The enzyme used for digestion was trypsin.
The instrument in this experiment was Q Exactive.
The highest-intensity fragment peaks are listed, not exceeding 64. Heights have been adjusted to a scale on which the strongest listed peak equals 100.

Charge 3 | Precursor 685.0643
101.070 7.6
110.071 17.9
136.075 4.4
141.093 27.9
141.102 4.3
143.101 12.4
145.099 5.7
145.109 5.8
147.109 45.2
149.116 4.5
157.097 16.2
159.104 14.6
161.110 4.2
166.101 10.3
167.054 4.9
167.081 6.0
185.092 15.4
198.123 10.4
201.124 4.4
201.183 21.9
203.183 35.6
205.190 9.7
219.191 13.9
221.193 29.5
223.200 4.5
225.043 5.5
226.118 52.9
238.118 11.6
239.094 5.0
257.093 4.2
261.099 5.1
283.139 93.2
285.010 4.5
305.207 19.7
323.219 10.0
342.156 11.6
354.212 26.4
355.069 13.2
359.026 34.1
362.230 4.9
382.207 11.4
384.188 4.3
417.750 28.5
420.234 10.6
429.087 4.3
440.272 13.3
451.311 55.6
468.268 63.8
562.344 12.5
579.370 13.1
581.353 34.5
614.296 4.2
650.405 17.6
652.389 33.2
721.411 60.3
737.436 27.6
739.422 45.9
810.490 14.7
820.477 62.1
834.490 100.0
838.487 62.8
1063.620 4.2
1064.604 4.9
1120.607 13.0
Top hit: [iTRAQ8plex]-YIASVPQGVPSAQK[iTRAQ8plex]
P(correct): 99%
Modifications: an iTRAQ 8-plex tag on the N-terminus and an iTRAQ 8-plex tag on K14
Chemical formula: C79[13C]14H153N23[15N]2O26
Error: -5.8 ppm
Share of listed intensity explained: 67%
Bond coverage: 11 of 13
Annotated peaks: 101.070 -> imm(Q), 136.075 -> imm(Y), 157.097 -> int(GV), 167.081 -> int(PS-H2O), 185.092 -> int(PS), 198.123 -> int(PQ-CO), 226.118 -> int(PQ), 283.139 -> int(PQG), 305.207 -> tag ion, 382.207 -> int(VPQG), 417.750 -> y5(2+), 440.272 -> a1, 451.311 -> y1, 468.268 -> b1, 562.344 -> y2-NH3, 579.370 -> y2, 581.353 -> b2, 650.405 -> y3, 652.389 -> b3, 721.411 -> b4-H2O, 737.436 -> y4, 739.422 -> b4, 810.490 -> a5, 820.477 -> b5-H2O, 834.490 -> y5, 838.487 -> b5, 1120.607 -> b8